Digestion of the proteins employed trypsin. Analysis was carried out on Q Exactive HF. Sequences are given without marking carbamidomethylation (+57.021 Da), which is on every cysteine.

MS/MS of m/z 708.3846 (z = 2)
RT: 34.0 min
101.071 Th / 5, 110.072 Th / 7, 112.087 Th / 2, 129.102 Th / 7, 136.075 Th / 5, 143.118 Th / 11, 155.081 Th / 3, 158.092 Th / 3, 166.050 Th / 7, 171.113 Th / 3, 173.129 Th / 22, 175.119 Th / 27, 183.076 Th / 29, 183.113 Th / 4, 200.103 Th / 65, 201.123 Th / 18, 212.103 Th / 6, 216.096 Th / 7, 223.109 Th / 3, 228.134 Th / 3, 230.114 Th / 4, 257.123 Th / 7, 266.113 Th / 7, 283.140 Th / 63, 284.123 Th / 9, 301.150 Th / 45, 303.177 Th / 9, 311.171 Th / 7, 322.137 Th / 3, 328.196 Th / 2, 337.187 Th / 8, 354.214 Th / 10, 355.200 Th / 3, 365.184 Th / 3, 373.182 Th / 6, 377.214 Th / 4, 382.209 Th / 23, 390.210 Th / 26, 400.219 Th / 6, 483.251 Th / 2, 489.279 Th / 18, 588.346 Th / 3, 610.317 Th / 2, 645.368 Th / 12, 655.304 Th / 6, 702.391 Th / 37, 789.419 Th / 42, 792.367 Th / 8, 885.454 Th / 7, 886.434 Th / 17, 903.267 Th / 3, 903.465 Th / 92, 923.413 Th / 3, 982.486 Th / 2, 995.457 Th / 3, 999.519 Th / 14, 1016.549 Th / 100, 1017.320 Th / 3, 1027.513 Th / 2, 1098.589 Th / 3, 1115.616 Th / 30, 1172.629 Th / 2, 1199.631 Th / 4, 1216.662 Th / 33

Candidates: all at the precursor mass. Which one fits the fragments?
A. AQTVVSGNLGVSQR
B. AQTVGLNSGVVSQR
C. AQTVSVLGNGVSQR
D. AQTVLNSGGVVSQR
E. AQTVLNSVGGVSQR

Answer: D

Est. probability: 0.99
Peak labels:
* 101.071 = imm. Q
* 112.087 = imm. R-NH3
* 158.092 = y1-NH3
* 173.129 = int. TV-CO
* 175.119 = y1
* 183.076 = b2-NH3
* 183.113 = int. TV-H2O
* 200.103 = b2
* 201.123 = int. TV
* 212.103 = int. QT-H2O
* 216.096 = int. SQ
* 228.134 = int. LN
* 230.114 = int. QT
* 283.140 = b3-H2O
* 284.123 = b3-NH3
* 301.150 = b3
* 303.177 = y2
* 373.182 = y3-NH3
* 382.209 = b4-H2O
* 390.210 = y3
* 400.219 = b4
* 489.279 = y4
* 588.346 = y5
* 610.317 = b6-NH3
* 645.368 = y6
* 702.391 = y7
* 789.419 = y8
* 885.454 = y9-H2O
* 886.434 = y9-NH3
* 903.465 = y9
* 999.519 = y10-NH3
* 1016.549 = y10
* 1098.589 = y11-NH3
* 1115.616 = y11
* 1199.631 = y12-NH3
* 1216.662 = y12